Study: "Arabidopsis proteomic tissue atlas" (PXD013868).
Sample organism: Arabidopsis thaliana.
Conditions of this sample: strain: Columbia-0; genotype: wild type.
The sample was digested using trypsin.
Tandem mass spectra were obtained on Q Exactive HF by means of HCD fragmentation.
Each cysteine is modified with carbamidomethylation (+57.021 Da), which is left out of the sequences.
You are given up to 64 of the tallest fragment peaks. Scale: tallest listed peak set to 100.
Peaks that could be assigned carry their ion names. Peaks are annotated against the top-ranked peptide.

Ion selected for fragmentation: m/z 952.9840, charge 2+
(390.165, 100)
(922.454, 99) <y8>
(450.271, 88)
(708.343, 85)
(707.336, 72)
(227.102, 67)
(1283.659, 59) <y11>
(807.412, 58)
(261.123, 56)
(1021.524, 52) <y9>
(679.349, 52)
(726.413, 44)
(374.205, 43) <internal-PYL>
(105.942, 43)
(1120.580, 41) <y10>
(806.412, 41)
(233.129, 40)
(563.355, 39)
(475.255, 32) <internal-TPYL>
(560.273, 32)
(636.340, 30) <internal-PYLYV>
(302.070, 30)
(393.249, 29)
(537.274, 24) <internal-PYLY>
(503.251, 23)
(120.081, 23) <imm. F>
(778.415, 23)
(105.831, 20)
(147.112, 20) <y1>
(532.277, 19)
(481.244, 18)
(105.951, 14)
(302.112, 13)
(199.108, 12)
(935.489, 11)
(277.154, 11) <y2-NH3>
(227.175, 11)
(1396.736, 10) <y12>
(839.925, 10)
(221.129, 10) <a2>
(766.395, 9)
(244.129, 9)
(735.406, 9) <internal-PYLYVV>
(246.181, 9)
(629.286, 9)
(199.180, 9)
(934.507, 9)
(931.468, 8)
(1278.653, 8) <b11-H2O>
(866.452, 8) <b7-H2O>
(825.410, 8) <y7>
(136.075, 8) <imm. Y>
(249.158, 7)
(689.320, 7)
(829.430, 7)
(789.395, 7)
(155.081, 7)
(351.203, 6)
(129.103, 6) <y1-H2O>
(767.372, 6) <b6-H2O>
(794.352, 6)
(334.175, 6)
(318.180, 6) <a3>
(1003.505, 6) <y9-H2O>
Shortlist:
#1 FTPYLYVVPSELSDFK | 0.90
Mods: none; Formula: C93H133N17O26; Calculated monoisotopic mass: 1903.9608 Da; Mass error: -3.8 ppm; Bond coverage: 7 of 15; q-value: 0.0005; Neutral mass: 1903.953 Da; Stretches of unproven order: F1-Y4, S10-F15